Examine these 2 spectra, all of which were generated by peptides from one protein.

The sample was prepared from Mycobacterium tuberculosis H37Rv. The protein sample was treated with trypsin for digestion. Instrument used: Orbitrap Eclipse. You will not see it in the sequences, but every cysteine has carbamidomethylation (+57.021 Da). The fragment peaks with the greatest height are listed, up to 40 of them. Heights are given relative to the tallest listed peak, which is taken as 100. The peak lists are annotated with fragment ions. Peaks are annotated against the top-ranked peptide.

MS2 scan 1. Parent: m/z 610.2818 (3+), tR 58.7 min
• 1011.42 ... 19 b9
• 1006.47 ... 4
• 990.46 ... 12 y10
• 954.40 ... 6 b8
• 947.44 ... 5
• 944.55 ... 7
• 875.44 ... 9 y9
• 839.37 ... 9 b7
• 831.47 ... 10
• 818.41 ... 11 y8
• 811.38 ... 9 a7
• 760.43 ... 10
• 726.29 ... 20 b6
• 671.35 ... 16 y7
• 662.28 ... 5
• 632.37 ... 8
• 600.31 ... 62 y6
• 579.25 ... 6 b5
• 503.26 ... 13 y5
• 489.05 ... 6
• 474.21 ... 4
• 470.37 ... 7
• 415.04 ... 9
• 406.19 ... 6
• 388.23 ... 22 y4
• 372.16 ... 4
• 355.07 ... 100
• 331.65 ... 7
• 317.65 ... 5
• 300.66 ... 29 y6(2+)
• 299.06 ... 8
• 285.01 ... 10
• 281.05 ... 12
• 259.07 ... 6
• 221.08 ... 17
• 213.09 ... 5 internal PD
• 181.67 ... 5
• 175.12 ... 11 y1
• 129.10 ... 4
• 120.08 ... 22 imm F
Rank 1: SYRGDM[Oxidation]IN[Deamidated]GFAPDAAAR - confident, 99%

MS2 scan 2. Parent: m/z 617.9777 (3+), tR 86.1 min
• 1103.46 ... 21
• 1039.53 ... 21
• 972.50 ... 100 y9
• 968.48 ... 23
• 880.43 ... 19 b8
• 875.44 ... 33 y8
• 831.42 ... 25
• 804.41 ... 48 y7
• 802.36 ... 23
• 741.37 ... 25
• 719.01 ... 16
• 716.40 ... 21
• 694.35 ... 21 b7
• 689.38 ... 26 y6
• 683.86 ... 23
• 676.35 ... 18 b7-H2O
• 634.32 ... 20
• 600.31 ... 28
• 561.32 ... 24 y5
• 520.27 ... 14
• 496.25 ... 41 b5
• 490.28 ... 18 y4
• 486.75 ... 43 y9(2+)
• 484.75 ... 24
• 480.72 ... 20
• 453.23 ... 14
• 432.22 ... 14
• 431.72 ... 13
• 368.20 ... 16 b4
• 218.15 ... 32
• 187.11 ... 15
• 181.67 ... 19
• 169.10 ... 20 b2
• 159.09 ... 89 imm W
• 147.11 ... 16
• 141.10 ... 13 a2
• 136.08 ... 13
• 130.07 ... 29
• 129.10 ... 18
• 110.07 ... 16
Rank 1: PAAQQPTWPADQALAMR - confident, 99%

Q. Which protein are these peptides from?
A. Phospho-2-dehydro-3-deoxyheptonate aldolase AroG (aroG, O53512).

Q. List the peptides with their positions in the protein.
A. PAAQQPTWPADQALAMR (33-49), SYRGDMINGFAPDAAAR (146-162).

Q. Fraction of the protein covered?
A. Covered residues: 34/462 (7%).